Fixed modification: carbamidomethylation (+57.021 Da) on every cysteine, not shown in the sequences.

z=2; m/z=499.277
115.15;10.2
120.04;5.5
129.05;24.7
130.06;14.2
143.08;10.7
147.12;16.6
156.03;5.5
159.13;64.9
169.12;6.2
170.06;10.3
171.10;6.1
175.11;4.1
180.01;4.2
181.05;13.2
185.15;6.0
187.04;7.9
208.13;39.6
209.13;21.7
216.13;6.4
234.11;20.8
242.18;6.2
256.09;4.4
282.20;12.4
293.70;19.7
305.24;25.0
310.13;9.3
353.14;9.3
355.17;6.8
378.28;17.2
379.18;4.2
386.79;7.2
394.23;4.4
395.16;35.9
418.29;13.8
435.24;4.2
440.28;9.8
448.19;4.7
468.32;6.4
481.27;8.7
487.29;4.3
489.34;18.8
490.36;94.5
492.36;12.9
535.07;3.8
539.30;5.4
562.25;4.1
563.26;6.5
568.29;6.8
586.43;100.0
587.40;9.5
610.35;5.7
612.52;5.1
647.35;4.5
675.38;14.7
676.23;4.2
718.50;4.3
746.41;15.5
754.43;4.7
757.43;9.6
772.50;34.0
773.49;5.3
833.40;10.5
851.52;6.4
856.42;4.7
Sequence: QPWPALASK
Match confidence: 99%
Close rivals: nothing close
Mods: none | Chemical formula: C47H72N12O12 | Bonds covered: 8 of 8 | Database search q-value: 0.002 | From protein: SDR family oxidoreductase (N4G62_01790, A0ABU5LLE8) | Location: 21-29 | Neutral mass: 996.539 Da | Order taken from the database: none
Interpreted peaks: 129.05 is y1-18, 147.12 is y1, 159.13 is Imm-W, 208.13 is b2-18, 216.13 is y2-18, 234.11 is y2, 293.70 is y6^2, 305.24 is y3, 386.79 is y7^2, 394.23 is b3-18, 395.16 is b3-17, 418.29 is y4, 435.24 is y8^2, 481.27 is a4, 489.34 is y5, 490.36 is prec-18^2, 492.36 is b4-17, 562.25 is b5-18, 563.26 is b5-17, 568.29 is y6-18, 586.43 is y6, 587.40 is y6 isotope, 675.38 is b6-18, 676.23 is b6-18 isotope, 746.41 is b7-18, 754.43 is y7-18, 772.50 is y7, 773.49 is y7 isotope, 833.40 is b8-18

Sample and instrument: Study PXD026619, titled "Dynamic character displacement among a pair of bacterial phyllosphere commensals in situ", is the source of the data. The study's record names Rhizobium sp. Leaf68 and Sphingomonas sp. Leaf257. Two leaf commensal bacteria, Sphingomonas Leaf257 and Rhizobium Leaf68, were recovered from Arabidopsis phyllosphere after mono- or co-colonization and their proteomes compared. Growth on agar served as a reference to in planta conditions. The aim was to test whether co-occurrence shifts proteome allocation. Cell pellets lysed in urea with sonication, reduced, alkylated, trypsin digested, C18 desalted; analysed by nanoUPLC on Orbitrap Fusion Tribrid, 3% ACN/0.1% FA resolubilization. Protease for the digest: trypsin. The fragmentation method was HCD, and the measurements were made on Orbitrap Fusion. MS2 resolution: low (0.5 m/z tolerance).